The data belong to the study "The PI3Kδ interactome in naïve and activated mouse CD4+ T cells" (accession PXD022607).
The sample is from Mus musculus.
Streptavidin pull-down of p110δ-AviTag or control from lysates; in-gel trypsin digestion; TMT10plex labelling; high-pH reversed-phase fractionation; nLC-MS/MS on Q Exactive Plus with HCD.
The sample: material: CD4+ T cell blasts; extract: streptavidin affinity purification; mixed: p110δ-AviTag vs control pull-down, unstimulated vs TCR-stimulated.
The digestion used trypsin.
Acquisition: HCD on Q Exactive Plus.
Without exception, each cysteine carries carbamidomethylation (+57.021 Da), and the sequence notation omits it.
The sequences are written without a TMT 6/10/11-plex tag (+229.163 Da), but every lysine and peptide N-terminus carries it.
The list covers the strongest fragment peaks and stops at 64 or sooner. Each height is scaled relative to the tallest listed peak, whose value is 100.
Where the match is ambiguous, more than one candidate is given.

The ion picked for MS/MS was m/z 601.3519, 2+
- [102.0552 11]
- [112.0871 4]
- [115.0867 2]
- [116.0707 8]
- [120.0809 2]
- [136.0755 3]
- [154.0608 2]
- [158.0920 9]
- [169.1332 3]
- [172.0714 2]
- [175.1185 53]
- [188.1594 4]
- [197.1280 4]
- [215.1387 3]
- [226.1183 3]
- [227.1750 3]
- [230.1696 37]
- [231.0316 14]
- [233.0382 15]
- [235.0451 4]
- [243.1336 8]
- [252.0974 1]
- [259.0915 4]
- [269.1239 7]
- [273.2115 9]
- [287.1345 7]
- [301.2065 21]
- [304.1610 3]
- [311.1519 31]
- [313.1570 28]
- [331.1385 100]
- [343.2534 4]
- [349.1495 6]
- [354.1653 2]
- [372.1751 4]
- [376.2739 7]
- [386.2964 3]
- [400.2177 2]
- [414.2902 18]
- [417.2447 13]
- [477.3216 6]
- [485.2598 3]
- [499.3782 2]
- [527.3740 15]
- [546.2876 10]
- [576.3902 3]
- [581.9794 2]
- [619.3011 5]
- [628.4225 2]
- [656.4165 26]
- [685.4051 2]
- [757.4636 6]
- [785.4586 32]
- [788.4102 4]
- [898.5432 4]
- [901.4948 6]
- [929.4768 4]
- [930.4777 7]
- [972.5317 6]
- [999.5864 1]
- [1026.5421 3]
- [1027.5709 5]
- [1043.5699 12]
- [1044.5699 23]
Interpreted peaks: y1 175.12 | y2 304.16 | y3 417.24 | y4 546.29 | y6 788.41 | y7 901.49 | b1 301.21 | b2 414.29 | b3 527.37 | b4 656.42 | b5 785.46 | b6 898.54 | y1-NH3 158.09 | y2-NH3 287.13 | y3-NH3 400.22 | a1 273.21 | a2 386.30 | a3 499.38 | a4 628.42 | a5 757.46 | internal-LEE-H2O 354.17 | internal-LEE 372.18 | internal-LLEE 485.26 | imm. E 102.06 | imm. R-NH3 112.09 | cleaved tag 230.17
Leading candidate: ALLEEIER 0.50 / ALLEELER 0.50
I/L variants: identical fragment masses.